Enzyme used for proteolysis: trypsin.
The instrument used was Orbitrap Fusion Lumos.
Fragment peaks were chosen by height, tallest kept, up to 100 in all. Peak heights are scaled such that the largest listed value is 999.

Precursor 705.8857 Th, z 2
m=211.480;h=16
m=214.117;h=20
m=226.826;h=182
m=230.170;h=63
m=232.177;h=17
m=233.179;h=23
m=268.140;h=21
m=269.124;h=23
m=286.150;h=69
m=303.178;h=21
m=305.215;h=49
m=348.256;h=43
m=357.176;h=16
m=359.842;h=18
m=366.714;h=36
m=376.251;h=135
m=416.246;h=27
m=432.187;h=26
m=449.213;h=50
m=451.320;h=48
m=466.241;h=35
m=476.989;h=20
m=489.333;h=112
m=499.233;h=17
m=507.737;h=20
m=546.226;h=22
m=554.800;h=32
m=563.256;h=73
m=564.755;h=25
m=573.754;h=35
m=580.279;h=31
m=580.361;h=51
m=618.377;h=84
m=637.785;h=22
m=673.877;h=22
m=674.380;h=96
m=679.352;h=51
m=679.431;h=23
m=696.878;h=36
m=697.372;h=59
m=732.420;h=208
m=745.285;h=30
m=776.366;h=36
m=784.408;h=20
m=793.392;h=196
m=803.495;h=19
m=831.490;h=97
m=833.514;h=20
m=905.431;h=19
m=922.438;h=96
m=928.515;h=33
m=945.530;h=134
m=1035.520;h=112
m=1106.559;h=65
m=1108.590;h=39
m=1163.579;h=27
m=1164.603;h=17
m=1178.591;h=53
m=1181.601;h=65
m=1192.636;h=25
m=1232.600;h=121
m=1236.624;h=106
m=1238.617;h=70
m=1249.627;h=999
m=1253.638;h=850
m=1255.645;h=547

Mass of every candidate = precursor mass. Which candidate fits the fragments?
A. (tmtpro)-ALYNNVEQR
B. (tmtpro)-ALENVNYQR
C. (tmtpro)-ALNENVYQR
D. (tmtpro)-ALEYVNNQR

B
Match counts for b and y ions: 6 for A, 14 for B, 10 for C and 8 for D.

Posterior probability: 99%
Annotation: 286.150: y2-NH3, 303.178: y2, 305.215: whole tag, 348.256: a1, 357.176: LEN internal, 376.251: b1, 449.213: y3-NH3, 466.241: y3, 489.333: b2, 563.256: y4-NH3, 580.279: y4, 618.377: b3, 679.352: y5, 696.878: parent-H2O 2+, 697.372: parent-NH3 2+, 732.420: b4, 776.366: y6-NH3, 793.392: y6, 803.495: a5, 831.490: b5, 922.438: y7, 928.515: b6-NH3, 945.530: b6, 1035.520: y8, 1108.590: b7